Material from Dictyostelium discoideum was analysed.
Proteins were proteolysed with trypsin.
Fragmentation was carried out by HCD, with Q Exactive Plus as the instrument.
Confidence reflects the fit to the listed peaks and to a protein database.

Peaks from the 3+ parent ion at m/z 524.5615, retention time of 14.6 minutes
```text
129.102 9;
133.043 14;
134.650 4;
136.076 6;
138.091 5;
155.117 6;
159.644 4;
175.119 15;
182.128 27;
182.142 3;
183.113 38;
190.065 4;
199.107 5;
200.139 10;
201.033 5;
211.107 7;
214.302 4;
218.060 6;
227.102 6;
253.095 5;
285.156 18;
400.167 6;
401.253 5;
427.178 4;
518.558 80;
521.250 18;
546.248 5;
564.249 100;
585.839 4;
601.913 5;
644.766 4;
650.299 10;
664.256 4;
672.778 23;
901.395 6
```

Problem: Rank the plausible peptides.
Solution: QVGC(+57.02)PENHEC(+57.02)VSR
ID confidence: 99%
Other possibilities: none found

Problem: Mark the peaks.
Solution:
175.119: y1+
521.250: y4+
650.299: y5+
901.395: y7+
564.249: y9++
672.778: y11++
285.156: b3+
664.256: y11-NH3++
211.107: b2-NH3+
427.178: b4-H2O+
200.139: a2+
518.558: precursor-H2O+++
190.065: GC(+57.02)-CO internal
199.107: PE-CO internal
218.060: GC(+57.02) internal
227.102: PE internal
133.043: immonium C(cam)

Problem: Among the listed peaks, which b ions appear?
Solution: b3.